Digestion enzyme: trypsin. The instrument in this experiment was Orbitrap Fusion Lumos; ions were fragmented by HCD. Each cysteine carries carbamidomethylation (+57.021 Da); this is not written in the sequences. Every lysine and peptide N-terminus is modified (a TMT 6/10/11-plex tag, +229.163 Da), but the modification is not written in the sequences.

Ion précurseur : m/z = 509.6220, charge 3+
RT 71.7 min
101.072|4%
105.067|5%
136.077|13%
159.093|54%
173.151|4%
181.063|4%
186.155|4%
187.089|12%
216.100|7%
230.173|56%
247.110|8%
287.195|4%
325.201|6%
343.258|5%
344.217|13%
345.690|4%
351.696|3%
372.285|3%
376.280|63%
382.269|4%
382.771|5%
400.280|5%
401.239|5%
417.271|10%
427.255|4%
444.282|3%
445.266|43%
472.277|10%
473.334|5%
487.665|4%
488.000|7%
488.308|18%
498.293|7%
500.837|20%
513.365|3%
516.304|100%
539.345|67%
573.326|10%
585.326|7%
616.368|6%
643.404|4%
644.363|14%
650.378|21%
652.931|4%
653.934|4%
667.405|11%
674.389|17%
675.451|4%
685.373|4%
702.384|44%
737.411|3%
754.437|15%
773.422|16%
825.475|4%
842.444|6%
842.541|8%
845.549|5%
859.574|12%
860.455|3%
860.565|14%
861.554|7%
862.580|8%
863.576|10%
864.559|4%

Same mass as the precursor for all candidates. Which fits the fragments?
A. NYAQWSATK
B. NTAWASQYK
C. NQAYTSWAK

Answer: B, NTAWASQYK. The number of matched b and y ions is 2 for A, 11 for B and 3 for C.

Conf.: secure
Peak assignments:
b3 516.304
y2 539.345
y1 376.280
whole tag 230.173
imm W 159.093
b4 702.384
b2 445.266
y3-NH3 650.378
a3 488.308
a4 674.389
b5 773.422
y4 754.437
imm Y 136.077
b1 344.217
y3 667.405
a2 417.271
internal-SQ 216.100
b3-H2O 498.293
b6-H2O 842.444
b2-H2O 427.255
y5 825.475
imm Q 101.072
b6 860.455
y4-NH3 737.411